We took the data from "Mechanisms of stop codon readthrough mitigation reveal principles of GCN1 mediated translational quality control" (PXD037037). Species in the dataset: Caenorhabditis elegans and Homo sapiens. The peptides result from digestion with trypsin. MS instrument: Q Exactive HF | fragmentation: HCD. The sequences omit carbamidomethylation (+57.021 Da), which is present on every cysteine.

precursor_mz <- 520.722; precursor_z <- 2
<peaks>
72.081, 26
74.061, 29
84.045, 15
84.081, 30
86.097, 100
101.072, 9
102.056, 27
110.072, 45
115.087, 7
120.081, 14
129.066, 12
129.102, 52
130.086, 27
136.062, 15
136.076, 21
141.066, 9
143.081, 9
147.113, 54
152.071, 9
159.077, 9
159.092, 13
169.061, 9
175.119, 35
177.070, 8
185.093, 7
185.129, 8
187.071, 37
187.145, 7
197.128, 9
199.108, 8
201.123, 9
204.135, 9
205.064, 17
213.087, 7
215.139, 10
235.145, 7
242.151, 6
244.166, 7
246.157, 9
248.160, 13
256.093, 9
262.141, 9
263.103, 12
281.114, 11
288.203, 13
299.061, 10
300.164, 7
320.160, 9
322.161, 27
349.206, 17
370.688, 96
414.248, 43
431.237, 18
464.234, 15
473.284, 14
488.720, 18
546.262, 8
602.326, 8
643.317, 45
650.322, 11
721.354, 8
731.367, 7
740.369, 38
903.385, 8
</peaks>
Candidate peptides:
1) M(+15.99)GDAWDTTK (confidence 99%)
Chemical formula: C43H65N11O17S | Calculated mass: 1039.4281 Da | Observed mass: 1039.429 Da | Order taken from the database: M1-G2, A4-W5
Assignments:
imm T: 74.061
imm K-NH3: 84.081
y1-H2O: 129.102
y1-NH3: 130.086
b2-CH4SO: 141.066
y1: 147.113
imm W: 159.092
a2: 177.070
b2: 205.064
y2: 248.160
b3-CH4SO: 256.093
y3: 349.206
y4: 464.234
prec-CH4SO^2: 488.720
y6: 721.354